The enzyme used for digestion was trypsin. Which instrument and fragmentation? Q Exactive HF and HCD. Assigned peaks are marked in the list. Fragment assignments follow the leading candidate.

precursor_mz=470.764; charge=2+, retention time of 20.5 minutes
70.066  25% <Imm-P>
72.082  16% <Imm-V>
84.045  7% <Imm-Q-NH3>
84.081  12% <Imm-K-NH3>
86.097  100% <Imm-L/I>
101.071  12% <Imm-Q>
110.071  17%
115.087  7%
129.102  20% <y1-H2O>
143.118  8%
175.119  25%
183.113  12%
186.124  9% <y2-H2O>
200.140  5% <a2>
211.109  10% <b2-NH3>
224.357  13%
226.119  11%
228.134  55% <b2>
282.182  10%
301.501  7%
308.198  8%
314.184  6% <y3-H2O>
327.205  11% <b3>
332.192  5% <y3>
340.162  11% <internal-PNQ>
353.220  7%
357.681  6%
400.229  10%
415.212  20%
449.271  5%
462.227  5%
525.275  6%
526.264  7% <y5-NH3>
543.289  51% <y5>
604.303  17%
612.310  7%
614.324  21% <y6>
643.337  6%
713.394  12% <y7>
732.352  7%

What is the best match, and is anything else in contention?
INVAPNQGK
Reliability: high
Competing matches: -

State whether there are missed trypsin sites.
The peptide contains none.